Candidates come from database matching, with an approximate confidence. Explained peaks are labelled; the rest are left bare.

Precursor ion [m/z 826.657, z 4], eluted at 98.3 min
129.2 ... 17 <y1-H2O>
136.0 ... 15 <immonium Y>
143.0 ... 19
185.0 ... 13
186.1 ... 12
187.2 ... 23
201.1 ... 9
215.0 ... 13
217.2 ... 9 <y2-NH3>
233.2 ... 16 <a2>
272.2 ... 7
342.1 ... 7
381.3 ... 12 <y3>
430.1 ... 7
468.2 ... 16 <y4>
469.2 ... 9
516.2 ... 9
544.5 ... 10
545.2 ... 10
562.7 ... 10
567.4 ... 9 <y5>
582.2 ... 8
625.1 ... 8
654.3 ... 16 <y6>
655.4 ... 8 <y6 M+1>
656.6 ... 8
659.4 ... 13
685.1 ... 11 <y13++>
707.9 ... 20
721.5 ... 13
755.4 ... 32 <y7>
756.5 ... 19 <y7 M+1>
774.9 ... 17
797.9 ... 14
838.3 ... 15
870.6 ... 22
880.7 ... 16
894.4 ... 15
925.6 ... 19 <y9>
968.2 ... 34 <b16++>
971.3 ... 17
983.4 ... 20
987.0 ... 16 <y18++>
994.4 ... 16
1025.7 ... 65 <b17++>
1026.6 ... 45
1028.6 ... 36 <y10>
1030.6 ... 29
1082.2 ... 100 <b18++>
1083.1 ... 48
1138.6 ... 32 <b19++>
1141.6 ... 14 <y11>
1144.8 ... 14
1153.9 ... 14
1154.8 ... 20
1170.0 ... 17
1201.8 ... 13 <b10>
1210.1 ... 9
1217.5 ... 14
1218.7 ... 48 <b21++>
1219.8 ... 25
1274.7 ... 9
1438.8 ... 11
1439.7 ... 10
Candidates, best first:
#1 LFDLRADQELMTYSHDNIICGITSVSFSK, probability 0.99
Monoisotopic mass: 3302.5951 Da | Bond coverage: 13 of 28 | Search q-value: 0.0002 | Protein: Guanine nucleotide-binding protein G(I)/G(S)/G(T) subunit beta-1 (Gnb1, P62874) | Location: 252-280 | Species: Mus musculus | Stretches of unproven order: L1-L10, T12-D16, F27-K29

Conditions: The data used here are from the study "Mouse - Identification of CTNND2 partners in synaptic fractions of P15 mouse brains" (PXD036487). Source organism: Mus musculus. Digestion protease: trypsin. Spectra were recorded on Orbitrap Fusion using HCD fragmentation. MS2 resolution: low (0.5 m/z tolerance).